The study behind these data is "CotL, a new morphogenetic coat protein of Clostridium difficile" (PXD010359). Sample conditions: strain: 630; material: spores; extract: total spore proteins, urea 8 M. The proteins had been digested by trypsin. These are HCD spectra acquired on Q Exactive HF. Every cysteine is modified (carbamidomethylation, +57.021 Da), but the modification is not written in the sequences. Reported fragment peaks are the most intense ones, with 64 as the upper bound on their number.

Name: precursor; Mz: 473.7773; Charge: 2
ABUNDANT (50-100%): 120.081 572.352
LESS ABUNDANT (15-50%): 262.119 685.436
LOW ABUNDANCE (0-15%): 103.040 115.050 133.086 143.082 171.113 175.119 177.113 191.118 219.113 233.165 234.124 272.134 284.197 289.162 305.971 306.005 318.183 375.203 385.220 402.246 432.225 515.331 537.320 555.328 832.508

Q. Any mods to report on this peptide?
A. Yes. Modification(s): carbamylation on the N-terminus.

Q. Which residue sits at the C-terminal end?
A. Arginine, R.

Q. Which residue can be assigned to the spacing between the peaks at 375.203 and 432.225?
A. The difference is 57.022, which corresponds to glycine (G), residue mass 57.021.

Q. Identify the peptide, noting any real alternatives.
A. (+43.01)-AFLGLLNR
Assignment confidence: 90%

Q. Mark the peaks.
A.
120.08 → imm. F
572.35 → y5
685.44 → y6
262.12 → b2
402.25 → y3
832.51 → y7
515.33 → y4
175.12 → y1
289.16 → y2
272.13 → y2-NH3
115.05 → b1
432.23 → b4
555.33 → y5-NH3
375.20 → b3
385.22 → y3-NH3
284.20 → int. LGL
318.18 → int. FLG
234.12 → a2
171.11 → int. LG

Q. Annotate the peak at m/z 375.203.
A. The peak at m/z 375.203 comes from b3, that is, the first 3 residues (AFL), charge 1+.

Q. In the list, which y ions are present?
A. y1, y2, y3, y4, y5, y6 and y7.

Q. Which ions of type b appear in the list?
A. b1, b2, b3 and b4.

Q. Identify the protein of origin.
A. Rubrerythrin (CD630_15240, Q18C45), residues 170 to 177 (not unique: other genes encoding it, 1).